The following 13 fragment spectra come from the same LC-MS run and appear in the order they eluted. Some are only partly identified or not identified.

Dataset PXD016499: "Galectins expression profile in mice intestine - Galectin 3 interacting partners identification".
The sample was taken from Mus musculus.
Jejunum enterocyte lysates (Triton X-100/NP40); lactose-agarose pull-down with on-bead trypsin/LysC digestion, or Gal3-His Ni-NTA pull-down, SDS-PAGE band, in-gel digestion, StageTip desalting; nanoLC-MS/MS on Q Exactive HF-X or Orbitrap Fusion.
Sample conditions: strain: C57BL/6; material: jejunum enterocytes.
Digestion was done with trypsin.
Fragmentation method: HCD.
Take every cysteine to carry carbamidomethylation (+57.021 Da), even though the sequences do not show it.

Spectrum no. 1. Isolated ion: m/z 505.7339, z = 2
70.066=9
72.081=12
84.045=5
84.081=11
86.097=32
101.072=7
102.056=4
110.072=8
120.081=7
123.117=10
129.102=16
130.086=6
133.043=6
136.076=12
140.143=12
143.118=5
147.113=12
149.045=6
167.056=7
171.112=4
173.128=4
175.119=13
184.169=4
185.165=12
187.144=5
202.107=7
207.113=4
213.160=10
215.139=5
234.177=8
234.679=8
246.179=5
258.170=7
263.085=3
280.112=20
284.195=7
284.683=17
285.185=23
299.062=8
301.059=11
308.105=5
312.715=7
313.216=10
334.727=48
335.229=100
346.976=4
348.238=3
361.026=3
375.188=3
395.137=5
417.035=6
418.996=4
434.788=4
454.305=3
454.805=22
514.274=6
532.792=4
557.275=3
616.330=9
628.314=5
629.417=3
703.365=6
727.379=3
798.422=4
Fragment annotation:
  70.07 immonium P
  72.08 immonium V
  84.05 immonium E-H2O
  84.08 immonium K-NH3
  102.06 immonium E
  120.08 immonium F
  129.10 y1-H2O
  130.09 y1-NH3
  133.04 a1
  147.11 y1
  246.18 y2
  280.11 a2
  308.11 b2
  395.14 b3
  616.33 y6
  703.37 y7
Peptide candidates:
  CFSPGSEVK, probability 0.50
  other, probability 0.50

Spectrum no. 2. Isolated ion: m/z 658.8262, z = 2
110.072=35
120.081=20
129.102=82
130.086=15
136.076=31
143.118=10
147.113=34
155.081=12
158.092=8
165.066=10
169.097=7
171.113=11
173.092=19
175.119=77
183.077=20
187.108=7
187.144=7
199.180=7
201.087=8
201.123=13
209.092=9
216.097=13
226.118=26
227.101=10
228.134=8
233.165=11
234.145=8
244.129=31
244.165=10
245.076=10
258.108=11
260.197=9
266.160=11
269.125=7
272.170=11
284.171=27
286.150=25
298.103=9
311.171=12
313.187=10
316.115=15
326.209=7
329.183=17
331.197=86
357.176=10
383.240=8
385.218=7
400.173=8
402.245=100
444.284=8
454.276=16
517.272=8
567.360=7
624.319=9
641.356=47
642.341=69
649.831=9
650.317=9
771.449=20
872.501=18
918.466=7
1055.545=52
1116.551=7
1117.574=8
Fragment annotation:
  110.07 immonium H
  120.08 immonium F
  129.10 y1-H2O
  130.09 y1-NH3
  147.11 y1
  173.09 a2
  183.08 b2-H2O
  201.09 b2
  266.16 y2-H2O
  284.17 y2
  298.10 b3-H2O
  316.12 b3
  383.24 y3
  454.28 y4
  567.36 y5
  650.32 prec-NH3++
  771.45 y7
  872.50 y8
Peptide candidates:
  (ac)-ASDETGFIAVHK, probability 0.80
  other, probability 0.20

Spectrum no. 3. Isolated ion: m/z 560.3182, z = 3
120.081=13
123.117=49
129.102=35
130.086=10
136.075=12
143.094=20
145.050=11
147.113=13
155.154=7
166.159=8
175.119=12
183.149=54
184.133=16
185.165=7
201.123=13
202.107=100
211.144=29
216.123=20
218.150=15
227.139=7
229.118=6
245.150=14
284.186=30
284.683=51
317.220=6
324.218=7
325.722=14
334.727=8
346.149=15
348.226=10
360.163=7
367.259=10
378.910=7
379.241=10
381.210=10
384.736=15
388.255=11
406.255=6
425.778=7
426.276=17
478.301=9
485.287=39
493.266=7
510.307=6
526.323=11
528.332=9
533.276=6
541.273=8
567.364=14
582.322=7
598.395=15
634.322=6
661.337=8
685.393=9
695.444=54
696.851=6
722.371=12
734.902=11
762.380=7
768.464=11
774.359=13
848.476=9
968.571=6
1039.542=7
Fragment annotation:
  129.10 y1-H2O
  130.09 y1-NH3
  147.11 y1
  183.15 a2
  201.12 y2-NH3
  211.14 b2
  218.15 y2
  317.22 y3
  348.23 y7++
  381.21 b4-H2O
  388.26 y4
  478.30 internal-PPIAV
  598.40 y6
  695.44 y7
  734.90 y14++
  1039.54 y10
Peptide candidates:
  (+26)-IASTLKDNDPPIAVAK, probability 0.85
  other, probability 0.15
Modifications: an acetaldehyde adduct on the N-terminus
Mass error: +1.6 ppm
Intensity explained: 30%

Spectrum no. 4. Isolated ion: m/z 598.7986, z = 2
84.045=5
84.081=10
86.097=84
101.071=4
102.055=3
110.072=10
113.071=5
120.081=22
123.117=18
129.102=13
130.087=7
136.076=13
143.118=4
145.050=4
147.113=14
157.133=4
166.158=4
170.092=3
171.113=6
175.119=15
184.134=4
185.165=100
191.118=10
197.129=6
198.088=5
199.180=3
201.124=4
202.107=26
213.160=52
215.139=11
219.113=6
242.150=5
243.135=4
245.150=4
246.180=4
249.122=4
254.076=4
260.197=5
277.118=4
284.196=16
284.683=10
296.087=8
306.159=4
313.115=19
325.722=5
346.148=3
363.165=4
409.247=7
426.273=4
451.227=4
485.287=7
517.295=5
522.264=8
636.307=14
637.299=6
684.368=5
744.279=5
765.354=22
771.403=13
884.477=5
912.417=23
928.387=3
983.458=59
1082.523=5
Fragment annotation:
  84.05 immonium Q-NH3
  84.08 immonium K-NH3
  86.10 immonium L/I
  101.07 immonium Q
  113.07 a1
  120.08 immonium F
  129.10 y1-H2O
  130.09 y1-NH3
  136.08 immonium Y
  147.11 y1
  170.09 a2
  198.09 b2
  246.18 y2
  296.09 b3-NH3
  313.12 b3
  363.17 internal-SFQ
  409.25 y3
  684.37 y5
  771.40 y6
  884.48 y7
Peptide candidates:
  (+26)-NGDLSFQYVK, probability 0.70
  other, probability 0.30

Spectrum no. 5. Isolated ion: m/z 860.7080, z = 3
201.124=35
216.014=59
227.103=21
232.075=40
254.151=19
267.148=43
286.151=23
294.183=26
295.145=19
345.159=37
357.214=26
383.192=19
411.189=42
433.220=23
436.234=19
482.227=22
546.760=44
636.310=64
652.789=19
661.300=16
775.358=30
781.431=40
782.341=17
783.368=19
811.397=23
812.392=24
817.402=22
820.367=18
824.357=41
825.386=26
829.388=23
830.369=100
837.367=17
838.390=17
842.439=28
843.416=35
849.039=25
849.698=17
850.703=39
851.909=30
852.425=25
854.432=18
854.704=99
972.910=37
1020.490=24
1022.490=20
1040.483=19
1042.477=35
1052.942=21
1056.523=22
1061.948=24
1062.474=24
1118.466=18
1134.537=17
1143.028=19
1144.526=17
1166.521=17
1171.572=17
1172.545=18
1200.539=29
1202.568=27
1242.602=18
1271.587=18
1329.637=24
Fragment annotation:
  232.08 b2
  345.16 b3
  436.23 y3
  546.76 y9++
  636.31 y5
  652.79 y11-NH3++
  661.30 y11++
  775.36 y13++
  854.70 prec-H2O+++
  972.91 b17++
  1052.94 y18-H2O++
  1061.95 y18++
  1118.47 y19++
  1166.52 y20-NH3++
Peptide candidates:
  ACLISLGYDVENDRQGDAEFNR and a calcium ion in place of two protons (+37.947 Da), position not fixed by the fragments, probability 0.40
  other, probability 0.60

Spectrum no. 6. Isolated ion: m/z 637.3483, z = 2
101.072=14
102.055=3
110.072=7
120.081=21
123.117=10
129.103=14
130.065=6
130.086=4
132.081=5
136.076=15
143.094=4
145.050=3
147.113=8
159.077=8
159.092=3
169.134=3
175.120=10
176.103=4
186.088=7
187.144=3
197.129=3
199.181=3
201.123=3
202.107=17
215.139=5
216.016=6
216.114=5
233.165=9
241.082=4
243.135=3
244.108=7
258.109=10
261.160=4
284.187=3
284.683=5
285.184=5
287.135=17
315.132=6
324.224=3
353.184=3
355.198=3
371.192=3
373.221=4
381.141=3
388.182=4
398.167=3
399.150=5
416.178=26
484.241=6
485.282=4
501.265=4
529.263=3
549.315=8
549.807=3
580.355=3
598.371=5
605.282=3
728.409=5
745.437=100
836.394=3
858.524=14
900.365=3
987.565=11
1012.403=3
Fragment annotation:
  101.07 immonium Q
  102.06 immonium E
  120.08 immonium F
  159.08 b2
  169.13 internal-PV-CO
  186.09 internal-GQ
  197.13 internal-PV
  215.14 internal-EI-CO
  243.14 internal-EI
  258.11 internal-QE
  287.14 b3
  315.13 internal-GQE
  353.18 internal-QEI-H2O
  371.19 internal-QEI
  373.22 y6++
  388.18 a4
  398.17 b4-H2O
  399.15 b4-NH3
  416.18 b4
  485.28 y8-H2O++
  501.27 a5
  529.26 b5
  549.32 y4
  549.81 y9-NH3++
  580.36 internal-PVNLR
  728.41 y6-NH3
  745.44 y6
  858.52 y7
  987.57 y8
Peptide candidates:
  TGQEIPVNLRF, probability 0.99
Modifications: none
Mass error: -0.5 ppm
Intensity explained: 61%

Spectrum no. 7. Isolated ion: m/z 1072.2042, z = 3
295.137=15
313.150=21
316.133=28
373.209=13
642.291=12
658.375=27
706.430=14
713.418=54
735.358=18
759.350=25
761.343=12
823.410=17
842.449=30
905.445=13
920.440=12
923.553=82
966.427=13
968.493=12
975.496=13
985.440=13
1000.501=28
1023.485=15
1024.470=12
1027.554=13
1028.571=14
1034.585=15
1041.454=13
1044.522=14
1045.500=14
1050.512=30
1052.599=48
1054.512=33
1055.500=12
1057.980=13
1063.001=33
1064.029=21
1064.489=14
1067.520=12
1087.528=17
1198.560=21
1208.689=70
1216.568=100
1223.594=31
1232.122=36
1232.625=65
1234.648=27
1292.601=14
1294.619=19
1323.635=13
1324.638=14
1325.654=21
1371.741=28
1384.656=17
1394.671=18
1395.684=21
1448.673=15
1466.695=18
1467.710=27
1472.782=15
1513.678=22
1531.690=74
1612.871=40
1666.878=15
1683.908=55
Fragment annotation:
  295.14 internal-PNT-H2O
  313.15 internal-PNT
  316.13 internal-PAM(ox)
  713.42 y6
  759.35 b7
  842.45 y15++
  923.55 y8
  1034.59 y9-H2O
  1052.60 y9
  1087.53 b11
  1198.56 b12-H2O
  1208.69 y11
  1216.57 b12
  1371.74 y12
  1384.66 b14
  1513.68 b15-H2O
  1531.69 b15
  1666.88 y15-NH3
Peptide candidates:
  KDEGLTN(deam)GGTLEPAM(ox)PNTYGVEPLPQEVLK, probability 0.80
  other, probability 0.20

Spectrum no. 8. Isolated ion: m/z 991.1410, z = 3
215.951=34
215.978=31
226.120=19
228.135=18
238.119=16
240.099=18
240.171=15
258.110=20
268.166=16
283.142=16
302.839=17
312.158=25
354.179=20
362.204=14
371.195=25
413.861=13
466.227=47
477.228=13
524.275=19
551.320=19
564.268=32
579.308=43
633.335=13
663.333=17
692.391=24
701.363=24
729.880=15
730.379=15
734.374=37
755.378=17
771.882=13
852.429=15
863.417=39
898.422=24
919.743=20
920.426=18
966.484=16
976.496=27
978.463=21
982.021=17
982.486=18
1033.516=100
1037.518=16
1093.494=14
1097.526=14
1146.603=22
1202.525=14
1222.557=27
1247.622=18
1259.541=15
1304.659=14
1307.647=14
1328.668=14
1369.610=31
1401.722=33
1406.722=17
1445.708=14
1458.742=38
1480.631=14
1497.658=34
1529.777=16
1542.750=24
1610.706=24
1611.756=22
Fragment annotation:
  226.12 internal-AGP
  240.10 internal-EAG-H2O
  258.11 internal-EAG
  268.17 internal-PGI
  283.14 internal-AGPG
  312.16 b3
  362.20 y4
  371.20 internal-GLEA
  466.23 b5
  477.23 y5
  551.32 a6
  564.27 y6
  579.31 b6
  663.33 y7
  692.39 b7
  701.36 y15++
  729.88 y16++
  730.38 y16++ isotope
  734.37 y8
  852.43 b8
  863.42 y9
  976.50 y10
  1033.52 y11
  1146.60 y12
  1304.66 y14
  1401.72 y15
  1458.74 y16
  1529.78 y17
Peptide candidates:
  (+26)-VGEPGILCVDCSEAGPGTLGLEAVSDSGAK, probability 0.85
  other, probability 0.15
Modifications: an acetaldehyde adduct on the N-terminus
Mass error: +2.1 ppm
Intensity explained: 52%

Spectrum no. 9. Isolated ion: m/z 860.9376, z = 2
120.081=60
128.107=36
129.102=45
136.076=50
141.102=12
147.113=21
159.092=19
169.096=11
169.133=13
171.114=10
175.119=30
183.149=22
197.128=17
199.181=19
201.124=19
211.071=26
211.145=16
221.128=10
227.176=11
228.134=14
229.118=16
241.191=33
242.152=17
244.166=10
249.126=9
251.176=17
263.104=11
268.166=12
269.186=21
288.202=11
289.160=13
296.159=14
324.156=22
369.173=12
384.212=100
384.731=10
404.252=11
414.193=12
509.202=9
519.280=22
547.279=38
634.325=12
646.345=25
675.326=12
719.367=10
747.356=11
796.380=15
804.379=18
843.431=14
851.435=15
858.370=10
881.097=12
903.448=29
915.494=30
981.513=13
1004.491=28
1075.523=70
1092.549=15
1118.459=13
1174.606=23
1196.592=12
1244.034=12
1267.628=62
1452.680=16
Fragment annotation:
  128.11 a1
  129.10 y1-H2O
  136.08 immonium Y
  147.11 y1
  171.11 internal-VA
  201.12 y2-NH3
  229.12 internal-LD
  241.19 a2
  251.18 b2-H2O
  269.19 b2
  384.21 b3
  519.28 a4
  547.28 b4
  646.35 b5
  675.33 y7
  804.38 y8
  903.45 y9
  1004.49 y10
  1075.52 y11
  1174.61 y12
  1452.68 y14
Peptide candidates:
  (ac)-LLDYVATVEDEAAAAK, probability 0.85
  other, probability 0.15
Modifications: acetylation on the N-terminus
Mass error: +2.3 ppm
Intensity explained: 48%

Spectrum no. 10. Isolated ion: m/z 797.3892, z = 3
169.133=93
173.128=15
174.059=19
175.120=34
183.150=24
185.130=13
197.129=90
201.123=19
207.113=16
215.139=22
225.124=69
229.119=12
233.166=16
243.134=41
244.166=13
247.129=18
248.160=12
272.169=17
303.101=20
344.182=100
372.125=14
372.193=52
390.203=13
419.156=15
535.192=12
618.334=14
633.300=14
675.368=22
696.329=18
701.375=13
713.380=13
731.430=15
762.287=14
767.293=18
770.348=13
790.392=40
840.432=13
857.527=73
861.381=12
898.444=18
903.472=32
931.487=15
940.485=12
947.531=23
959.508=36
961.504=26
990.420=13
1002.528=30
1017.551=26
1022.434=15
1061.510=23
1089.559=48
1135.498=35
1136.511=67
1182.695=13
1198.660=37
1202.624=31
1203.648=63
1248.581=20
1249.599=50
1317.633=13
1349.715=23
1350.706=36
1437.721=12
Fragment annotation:
  175.12 y1
  272.17 y2
  762.29 b6
  857.53 y7
  861.38 b7
  990.42 b8
  1017.55 y8
  1203.65 y9
Peptide candidates:
  M(ox)DEQELVEPVWCPYLLVPR as its M+1 isotope, probability 0.70
  other, probability 0.30

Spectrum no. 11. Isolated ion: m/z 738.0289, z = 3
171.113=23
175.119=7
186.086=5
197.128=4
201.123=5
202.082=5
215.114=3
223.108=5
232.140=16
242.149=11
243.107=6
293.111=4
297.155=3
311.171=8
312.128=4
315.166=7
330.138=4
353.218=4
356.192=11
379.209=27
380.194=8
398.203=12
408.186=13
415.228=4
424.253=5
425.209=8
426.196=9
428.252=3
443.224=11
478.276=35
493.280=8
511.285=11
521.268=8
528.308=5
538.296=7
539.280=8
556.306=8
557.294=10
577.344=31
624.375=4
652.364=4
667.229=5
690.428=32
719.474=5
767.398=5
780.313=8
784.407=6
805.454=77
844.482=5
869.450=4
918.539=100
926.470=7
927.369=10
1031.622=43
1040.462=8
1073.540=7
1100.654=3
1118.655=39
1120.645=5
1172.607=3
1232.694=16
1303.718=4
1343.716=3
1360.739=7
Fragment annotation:
  667.23 b6
  780.31 b7
  869.45 y7
  926.47 y8
  1040.46 b9
  1073.54 y9
  1172.61 y10
Peptide candidates:
  (ac)-ADHGDEIFLVFGYQFGNIK, probability 0.35
  other, probability 0.65

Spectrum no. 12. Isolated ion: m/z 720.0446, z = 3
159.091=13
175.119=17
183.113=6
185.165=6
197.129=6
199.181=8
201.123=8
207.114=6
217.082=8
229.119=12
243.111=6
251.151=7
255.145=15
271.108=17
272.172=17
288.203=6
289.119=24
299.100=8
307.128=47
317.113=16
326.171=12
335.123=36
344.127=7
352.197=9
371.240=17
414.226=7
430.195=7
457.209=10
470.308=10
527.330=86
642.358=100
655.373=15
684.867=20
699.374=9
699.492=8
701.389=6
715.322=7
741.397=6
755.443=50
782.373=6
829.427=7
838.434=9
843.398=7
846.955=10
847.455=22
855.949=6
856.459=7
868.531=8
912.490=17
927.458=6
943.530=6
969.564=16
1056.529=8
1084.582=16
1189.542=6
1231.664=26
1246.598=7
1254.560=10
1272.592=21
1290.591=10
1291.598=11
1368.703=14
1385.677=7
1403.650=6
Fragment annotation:
  175.12 y1
  197.13 internal-VP
  201.12 internal-LD-CO
  217.08 internal-DT
  229.12 internal-LD
  251.15 internal-LH
  255.15 y2-NH3
  272.17 y2
  307.13 a2
  317.11 b2-H2O
  335.12 b2
  352.20 internal-TLH
  371.24 y3
  430.20 b3-H2O
  470.31 y4
  527.33 y5
  642.36 y6
  684.87 y12++
  741.40 y13++
  755.44 y7
  846.96 y15-H2O++
  847.46 y15-NH3++
  855.95 y15++
  868.53 y8
  912.49 y16++
  927.46 b7
  969.56 y9
  1056.53 b8-H2O
  1084.58 y10
  1189.54 b9
  1231.66 y11
  1272.59 b10-H2O
  1290.59 b10
  1291.60 b10 isotope
  1368.70 y12
  1385.68 b11-H2O
Peptide candidates:
  (ac)-EYLQTLHFDTLLDGVVPR, probability 0.65
  other, probability 0.35

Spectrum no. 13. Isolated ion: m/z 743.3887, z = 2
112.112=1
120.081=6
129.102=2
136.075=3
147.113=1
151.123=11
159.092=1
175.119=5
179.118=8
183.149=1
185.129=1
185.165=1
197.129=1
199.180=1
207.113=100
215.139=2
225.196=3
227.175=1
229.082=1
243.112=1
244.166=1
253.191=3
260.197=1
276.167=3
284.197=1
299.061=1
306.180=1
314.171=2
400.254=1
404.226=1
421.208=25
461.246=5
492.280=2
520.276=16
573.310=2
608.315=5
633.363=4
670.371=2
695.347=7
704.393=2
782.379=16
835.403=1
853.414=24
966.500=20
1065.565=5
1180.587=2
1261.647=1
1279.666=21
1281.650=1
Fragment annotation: -
Peptide candidates: no confident match